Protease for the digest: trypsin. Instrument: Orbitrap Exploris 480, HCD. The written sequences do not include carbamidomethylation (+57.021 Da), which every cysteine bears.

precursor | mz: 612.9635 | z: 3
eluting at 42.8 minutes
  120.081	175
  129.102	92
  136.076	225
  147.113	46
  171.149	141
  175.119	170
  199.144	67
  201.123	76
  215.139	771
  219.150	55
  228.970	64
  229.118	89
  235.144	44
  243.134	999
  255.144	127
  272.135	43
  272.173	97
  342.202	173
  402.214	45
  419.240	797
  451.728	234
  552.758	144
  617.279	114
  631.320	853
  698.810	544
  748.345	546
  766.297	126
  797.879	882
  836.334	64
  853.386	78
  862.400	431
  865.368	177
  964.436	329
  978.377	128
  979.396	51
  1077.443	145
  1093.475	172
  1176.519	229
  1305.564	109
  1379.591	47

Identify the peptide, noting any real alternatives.
1. IEVVYESDRDPDFPR (99%)

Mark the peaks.
b2	243.134
y13²⁺	797.879
y5	631.320
y3	419.240
a2	215.139
y12²⁺	748.345
y11²⁺	698.810
y14²⁺	862.400
y7²⁺	451.728
immonium Y	136.076
immonium F	120.081
b3	342.202
y1	175.119
y9²⁺	552.758
internal-VV-CO	171.149
y2-NH3	255.144
y10²⁺	617.279
y2	272.173
internal-EV	229.118
internal-EV-CO	201.123
internal-VV	199.144
y11-NH3	1379.591
y3-NH3	402.214
internal-DR	272.135

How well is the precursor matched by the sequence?
Calc. m/z 612.9636, error -0.2 ppm.

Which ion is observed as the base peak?
The signal at m/z 243.134 is annotated b2: the first 2 residues (IE), charge 1+.

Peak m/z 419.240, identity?
The peak at m/z 419.240 comes from y3, that is, the last 3 residues (FPR), charge 1+.

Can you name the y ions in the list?
y1, y2, y3, y5, y7, y9, y10, y11, y12, y13 and y14.